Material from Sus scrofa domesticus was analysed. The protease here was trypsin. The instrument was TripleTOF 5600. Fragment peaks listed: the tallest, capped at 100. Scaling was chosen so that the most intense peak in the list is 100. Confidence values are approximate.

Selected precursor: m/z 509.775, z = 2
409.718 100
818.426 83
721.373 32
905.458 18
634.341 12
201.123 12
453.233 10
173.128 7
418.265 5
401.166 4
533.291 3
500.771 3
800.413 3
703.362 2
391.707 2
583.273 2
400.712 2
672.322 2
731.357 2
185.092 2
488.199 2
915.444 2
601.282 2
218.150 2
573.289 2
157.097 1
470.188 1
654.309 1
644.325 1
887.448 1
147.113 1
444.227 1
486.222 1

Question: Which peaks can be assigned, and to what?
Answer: 409.718 y8++ | 818.426 y8 | 721.373 y7 | 905.458 y9 | 634.341 y6 | 201.123 b2 | 453.233 y9++ | 173.128 a2 | 418.265 y4 | 401.166 internal PSTD | 533.291 y5 | 500.771 p-H2O++ | 800.413 y8-H2O | 703.362 y7-H2O | 583.273 b6-H2O | 400.712 y8-H2O++ | 185.092 internal SP | 488.199 internal PSTDS | 601.282 b6 | 218.150 y2 | 573.289 a6 | 157.097 internal SP-CO | 887.448 y9-H2O | 147.113 y1 | 444.227 y9-H2O++

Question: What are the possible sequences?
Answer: ISPSTDSLAK (prob. 0.99)

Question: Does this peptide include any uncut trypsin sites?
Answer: No missed sites.

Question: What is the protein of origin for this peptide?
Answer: A-kinase anchoring protein 4 (AKAP4, A0A286ZWH7), residues 540 to 549.

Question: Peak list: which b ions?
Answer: b2 and b6.

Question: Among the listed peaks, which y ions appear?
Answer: y1, y2, y4, y5, y6, y7, y8 and y9.